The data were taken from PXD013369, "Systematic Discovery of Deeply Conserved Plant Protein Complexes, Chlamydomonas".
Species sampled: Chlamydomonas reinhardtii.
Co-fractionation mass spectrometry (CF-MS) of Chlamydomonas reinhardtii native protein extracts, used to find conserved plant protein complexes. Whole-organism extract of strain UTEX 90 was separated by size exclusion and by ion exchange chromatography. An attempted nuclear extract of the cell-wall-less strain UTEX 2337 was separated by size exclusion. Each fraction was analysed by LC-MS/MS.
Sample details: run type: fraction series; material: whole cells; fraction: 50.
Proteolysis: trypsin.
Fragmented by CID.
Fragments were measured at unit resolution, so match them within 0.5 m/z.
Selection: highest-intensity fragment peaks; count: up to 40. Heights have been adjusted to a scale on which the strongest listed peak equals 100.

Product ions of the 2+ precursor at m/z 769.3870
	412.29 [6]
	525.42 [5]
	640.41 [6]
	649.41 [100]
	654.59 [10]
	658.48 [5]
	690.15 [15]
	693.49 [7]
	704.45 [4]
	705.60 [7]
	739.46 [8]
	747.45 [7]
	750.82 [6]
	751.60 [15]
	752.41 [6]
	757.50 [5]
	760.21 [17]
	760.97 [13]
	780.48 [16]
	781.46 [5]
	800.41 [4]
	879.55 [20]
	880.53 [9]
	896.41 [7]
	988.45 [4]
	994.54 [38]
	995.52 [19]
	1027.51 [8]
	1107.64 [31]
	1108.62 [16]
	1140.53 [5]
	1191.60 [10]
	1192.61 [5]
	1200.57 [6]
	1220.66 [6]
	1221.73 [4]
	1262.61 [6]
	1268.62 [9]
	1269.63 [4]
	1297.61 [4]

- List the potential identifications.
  {"LRQLMMSMAEATR": "99%"}

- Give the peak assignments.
  747.45: y7-H2O+, 760.21: precursor-H2O++, 896.41: y8+, 1027.51: y9+, 1140.53: y10+, 1191.60: b10+, 1192.61: b10+ 13C, 1262.61: b11+, 1268.62: y11+, 1269.63: y11+ 13C